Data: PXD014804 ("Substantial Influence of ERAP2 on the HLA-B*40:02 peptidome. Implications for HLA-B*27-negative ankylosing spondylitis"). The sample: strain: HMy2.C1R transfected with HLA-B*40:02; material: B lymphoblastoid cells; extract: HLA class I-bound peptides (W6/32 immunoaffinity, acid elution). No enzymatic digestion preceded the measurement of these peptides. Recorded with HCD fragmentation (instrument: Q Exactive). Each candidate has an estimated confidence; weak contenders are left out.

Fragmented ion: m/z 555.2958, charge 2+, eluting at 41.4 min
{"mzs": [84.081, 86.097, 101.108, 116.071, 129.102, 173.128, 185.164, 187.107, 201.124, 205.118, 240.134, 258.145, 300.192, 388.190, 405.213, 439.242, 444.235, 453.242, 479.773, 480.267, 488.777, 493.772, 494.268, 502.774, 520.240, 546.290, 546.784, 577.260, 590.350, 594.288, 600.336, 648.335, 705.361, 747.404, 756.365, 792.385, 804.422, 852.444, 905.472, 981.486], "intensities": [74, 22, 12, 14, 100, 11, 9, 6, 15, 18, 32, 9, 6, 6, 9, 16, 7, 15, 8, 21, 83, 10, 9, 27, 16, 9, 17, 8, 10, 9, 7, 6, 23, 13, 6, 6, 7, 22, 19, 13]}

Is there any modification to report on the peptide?
No, none.

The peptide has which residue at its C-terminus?
Serine [S].

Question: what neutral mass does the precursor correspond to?
(m/z − 1.00728) × 2 = 1108.577 Da.

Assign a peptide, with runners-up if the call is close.
KEFDGKSLVS, 0.99

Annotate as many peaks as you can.
K-NH3 immonium = 84.081 | L/I immonium = 86.097 | a1 = 101.108 | int. SL-CO = 173.128 | y2-H2O = 187.107 | int. SL = 201.124 | y2 = 205.118 | b2-H2O = 240.134 | b2 = 258.145 | y3-H2O = 300.192 | b3-NH3 = 388.190 | b3 = 405.213 | b8-H2O²⁺ = 444.235 | b8²⁺ = 453.242 | b9-H2O²⁺ = 493.772 | b9²⁺ = 502.774 | b4 = 520.240 | p-H2O²⁺ = 546.290 | p-NH3²⁺ = 546.784 | b5 = 577.260 | y6 = 590.350 | b6 = 705.361 | b7 = 792.385 | y8 = 852.444 | b8 = 905.472 | y9 = 981.486

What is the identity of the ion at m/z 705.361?
That peak, m/z 705.361, is b6: the first 6 residues (KEFDGK), charge 1+.

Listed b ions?
b2, b3, b4, b5, b6, b7, b8 and b9.

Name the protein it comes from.
Heat shock protein HSP 90-beta (HSP90AB1, P08238), residues 526 to 535 (other genes whose proteins hold it: 2).

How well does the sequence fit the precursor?
Calculated m/z 555.2955 implies an error of +0.5 ppm.